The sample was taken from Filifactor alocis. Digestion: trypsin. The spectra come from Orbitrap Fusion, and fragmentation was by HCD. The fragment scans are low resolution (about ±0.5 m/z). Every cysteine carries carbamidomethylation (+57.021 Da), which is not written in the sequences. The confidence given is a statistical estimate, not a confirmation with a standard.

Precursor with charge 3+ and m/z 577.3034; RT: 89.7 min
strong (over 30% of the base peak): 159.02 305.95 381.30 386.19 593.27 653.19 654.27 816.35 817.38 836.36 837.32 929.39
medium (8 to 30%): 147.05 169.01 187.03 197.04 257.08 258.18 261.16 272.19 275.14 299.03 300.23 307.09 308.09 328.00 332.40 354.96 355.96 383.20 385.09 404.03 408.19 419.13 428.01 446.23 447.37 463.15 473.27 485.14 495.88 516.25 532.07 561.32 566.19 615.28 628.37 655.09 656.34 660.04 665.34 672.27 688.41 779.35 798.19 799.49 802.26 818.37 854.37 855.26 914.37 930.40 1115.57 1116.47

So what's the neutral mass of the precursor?
From (m/z − 1.00728) × 3 we get 1728.888 Da.

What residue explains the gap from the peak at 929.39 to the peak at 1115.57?
The residue mass of tryptophan (W) is 186.08, which matches the gap of 186.18.

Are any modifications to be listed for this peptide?
No reportable modification.

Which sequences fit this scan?
AAYLPVWLYSYQQK - 99%

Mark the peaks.
y1	147.05
y2	275.14
y4	566.19
y5	653.19
y6	816.35
y7	929.39
y8	1115.57
y10^2	656.34
b3	305.95
b4	419.13
b5	516.25
b6	615.28
b8	914.37
y2-H2O	257.08
imm(W)	159.02
y5 isotope	654.27
y6 isotope	817.38

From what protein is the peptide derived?
TFIIB-type zinc ribbon-containing protein (HMPREF0389_01375, D6GTD7), residues 341 to 354.

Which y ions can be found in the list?
y1, y2, y4, y5, y6, y7, y8 and y10.